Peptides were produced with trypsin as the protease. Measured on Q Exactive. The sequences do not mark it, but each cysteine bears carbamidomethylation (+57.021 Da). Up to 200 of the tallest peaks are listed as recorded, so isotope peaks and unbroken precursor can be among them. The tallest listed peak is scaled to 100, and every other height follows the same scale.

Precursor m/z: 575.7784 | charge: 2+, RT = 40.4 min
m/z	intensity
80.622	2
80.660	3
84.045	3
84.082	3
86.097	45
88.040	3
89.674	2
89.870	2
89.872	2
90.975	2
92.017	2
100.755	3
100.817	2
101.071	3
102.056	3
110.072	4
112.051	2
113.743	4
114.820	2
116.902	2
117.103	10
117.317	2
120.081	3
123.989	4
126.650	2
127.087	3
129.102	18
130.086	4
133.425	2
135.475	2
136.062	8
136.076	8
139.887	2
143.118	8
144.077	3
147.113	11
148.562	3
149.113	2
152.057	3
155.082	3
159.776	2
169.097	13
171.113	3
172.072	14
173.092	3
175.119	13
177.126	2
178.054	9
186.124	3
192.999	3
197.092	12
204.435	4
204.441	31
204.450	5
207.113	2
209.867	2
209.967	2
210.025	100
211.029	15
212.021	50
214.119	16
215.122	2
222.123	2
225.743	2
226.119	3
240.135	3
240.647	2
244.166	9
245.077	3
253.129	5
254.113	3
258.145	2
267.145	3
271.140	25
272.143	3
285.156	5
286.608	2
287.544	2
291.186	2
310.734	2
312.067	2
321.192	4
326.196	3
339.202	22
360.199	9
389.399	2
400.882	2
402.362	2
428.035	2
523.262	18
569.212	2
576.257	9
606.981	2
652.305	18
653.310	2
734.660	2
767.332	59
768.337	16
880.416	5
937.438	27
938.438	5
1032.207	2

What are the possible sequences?
VNGIDEYANR
Confidence: 99%

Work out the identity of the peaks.
84.05 [E-H2O immonium], 86.10 [L/I immonium], 88.04 [D immonium], 102.06 [E immonium], 136.08 [Y immonium], 175.12 [y1], 186.12 [a2], 197.09 [b2-NH3], 214.12 [b2], 215.12 [b2 M+1], 253.13 [b3-H2O], 254.11 [b3-NH3], 271.14 [b3], 272.14 [b3 M+1], 285.16 [NGI internal], 360.20 [y3], 523.26 [y4], 652.31 [y5], 653.31 [y5 M+1], 767.33 [y6], 768.34 [y6 M+1], 880.42 [y7], 937.44 [y8], 938.44 [y8 M+1]

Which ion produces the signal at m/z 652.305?
m/z 652.305, ion y5, the last 5 residues (EYANR), charge 1+.

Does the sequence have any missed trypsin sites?
No, none.

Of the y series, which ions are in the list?
y1, y3, y4, y5, y6, y7 and y8.

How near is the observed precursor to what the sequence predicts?
The calculated m/z comes out at 575.7780, for an error of +0.7 ppm.